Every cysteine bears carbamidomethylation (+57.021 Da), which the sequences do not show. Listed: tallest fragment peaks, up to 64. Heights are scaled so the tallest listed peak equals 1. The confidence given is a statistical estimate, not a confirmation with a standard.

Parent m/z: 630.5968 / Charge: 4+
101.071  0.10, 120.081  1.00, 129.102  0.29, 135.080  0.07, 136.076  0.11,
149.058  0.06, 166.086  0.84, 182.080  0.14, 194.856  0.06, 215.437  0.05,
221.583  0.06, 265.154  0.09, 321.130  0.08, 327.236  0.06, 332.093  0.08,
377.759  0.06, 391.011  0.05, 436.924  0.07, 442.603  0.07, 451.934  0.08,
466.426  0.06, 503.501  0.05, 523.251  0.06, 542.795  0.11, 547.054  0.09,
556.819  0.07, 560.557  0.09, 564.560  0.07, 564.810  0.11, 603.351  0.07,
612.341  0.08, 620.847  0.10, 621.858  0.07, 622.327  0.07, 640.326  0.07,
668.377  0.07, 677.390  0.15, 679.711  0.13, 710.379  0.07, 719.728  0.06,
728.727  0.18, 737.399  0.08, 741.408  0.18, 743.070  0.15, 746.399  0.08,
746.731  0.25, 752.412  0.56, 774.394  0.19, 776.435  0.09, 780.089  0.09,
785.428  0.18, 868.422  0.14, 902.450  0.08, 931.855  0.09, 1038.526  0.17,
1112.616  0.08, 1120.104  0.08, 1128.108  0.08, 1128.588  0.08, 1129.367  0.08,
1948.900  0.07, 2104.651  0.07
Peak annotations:
166.086 y1 +F
265.154 y2 +V
868.422 y7
1038.526 y9 +GL
556.819 b9 2+
620.847 b10 2+ +Q
677.390 b11 2+ +L
451.934 b11 3+
679.711 b17 3+
728.727 b18 3+ +F
1128.108 b19 2+ +A
752.412 b19 3+
785.428 b20 3+ +V
622.327 y5-NH3
612.341 b10-NH3 2+
668.377 b11-H2O 2+
101.071 imm(Q)
120.081 imm(F)
Best hit: KIIRTNEKEQLQGLNDRFAVF
Confidence in the match: very likely, 90%
Other possibilities: none close
Theoretical neutral mass: 2518.3656 Da
Bonds covered: 9 of 20
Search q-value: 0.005
Source protein: Alpha-internexin (INA, Q16352)
Position in protein: 88-108
Organism: Homo sapiens
Order not fixed by the main ion series: K1-E9, G13-L14, N15-R17

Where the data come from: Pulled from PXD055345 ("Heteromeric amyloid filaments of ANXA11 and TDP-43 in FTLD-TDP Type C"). Sample species: Homo sapiens. Recorded for this sample: material: prefrontal cortex, sarkosyl-insoluble filament extract; clinical group: FTLD-TDP type C; extract: sarkosyl-insoluble, chymotrypsin digest; fraction: 5. Digested with chymotrypsin. The spectra come from Q Exactive Plus, and fragmentation was by HCD.